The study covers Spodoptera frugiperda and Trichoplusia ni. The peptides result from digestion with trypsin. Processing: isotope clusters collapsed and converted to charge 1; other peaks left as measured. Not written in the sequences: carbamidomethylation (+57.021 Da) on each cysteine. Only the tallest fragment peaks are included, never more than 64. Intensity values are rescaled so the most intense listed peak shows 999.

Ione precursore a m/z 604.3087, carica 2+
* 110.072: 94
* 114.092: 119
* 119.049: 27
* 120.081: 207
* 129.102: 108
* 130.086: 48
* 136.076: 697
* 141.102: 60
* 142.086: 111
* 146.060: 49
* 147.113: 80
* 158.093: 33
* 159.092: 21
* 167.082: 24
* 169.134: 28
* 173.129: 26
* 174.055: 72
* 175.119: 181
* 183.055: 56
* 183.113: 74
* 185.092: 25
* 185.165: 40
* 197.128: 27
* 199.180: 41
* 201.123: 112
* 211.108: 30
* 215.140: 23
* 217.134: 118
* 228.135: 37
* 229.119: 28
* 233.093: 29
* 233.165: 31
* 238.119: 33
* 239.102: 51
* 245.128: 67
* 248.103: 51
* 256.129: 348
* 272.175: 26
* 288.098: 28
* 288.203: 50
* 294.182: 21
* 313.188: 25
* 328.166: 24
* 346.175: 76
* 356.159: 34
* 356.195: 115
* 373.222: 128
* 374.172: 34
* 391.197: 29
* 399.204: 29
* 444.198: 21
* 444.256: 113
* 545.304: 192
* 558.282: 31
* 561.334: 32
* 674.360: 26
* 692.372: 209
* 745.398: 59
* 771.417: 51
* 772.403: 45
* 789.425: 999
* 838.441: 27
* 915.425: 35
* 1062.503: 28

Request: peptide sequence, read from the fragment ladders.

Precursor neutral mass is 1206.603 Da (m/z 604.3087, charge state 2+).

y ions in order from the C-terminus, measured from water plus a proton (19.018):
y1 175.119: +156.101 = R
y3 373.222: +198.103 = a gap consistent with P + T
y4 444.256: +71.034 = A
y5 545.304: +101.048 = T
y6 692.372: +147.068 = F
y7 789.425: +97.053 = P
Whole peptide (MH+) minus the last y ion: 418.19 = an open gap

b series, read from the N-terminus, beginning at a proton (1.007):
b1 142.086: +141.079 = L/I with the terminal +27.99
b2 256.129: +114.043 = N

Joining the ladders at b 256.129 and y 789.425: 163.06 = Y

Together the steps give [+27.9949]-LNYPFTA(198.103 Da)R, with each open stretch written as its mass. L = Leu or Ile.

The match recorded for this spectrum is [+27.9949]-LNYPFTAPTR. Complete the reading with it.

198.103 = PT (calculated 198.100)
Calculated mass 1206.603 Da; observed 1206.603 Da.

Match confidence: 85%
Peak identities: 114.092 a1; 120.081 immonium F; 136.076 immonium Y; 142.086 b1; 158.093 y1-NH3; 175.119 y1; 217.134 int PF-CO; 228.135 a2; 238.119 b2-H2O; 239.102 b2-NH3; 245.128 int PF; 256.129 b2; 328.166 int PFT-H2O; 346.175 int PFT; 356.195 y3-NH3; 373.222 y3; 391.197 a3; 444.256 y4; 545.304 y5; 674.360 y6-H2O; 692.372 y6; 771.417 y7-H2O; 772.403 y7-NH3; 789.425 y7; 915.425 b8-NH3